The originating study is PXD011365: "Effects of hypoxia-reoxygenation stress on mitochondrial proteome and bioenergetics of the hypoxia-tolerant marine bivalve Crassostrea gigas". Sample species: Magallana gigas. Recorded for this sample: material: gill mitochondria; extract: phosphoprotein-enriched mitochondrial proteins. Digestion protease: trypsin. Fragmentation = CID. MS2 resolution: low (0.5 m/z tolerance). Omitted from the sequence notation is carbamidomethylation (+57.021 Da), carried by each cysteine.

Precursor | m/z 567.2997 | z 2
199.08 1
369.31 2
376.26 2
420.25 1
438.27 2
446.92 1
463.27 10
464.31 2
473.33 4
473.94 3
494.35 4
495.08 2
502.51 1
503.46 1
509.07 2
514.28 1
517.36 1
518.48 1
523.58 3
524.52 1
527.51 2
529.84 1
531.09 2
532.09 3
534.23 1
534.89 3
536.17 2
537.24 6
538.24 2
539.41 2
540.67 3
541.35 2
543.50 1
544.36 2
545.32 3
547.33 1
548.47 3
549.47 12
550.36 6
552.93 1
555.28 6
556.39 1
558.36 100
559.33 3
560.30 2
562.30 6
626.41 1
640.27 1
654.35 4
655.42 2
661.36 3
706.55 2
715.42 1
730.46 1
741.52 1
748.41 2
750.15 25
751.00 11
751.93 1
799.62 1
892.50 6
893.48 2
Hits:
1. QIGSSVVSNSR (confidence 99%)
Precursor neutral mass: 1132.585 Da
Peak identities: 369.31 (b4-NH3), 463.27 (y4), 464.31 (y4 M+1), 473.33 (b5), 545.32 (y5-NH3), 555.28 (b6-NH3), 556.39 (b6-NH3 M+1), 558.36 (precursor-H2O 2+), 562.30 (y5), 654.35 (b7-NH3), 655.42 (b7-NH3 M+1), 661.36 (y6), 748.41 (y7), 892.50 (y9), 893.48 (y9 M+1)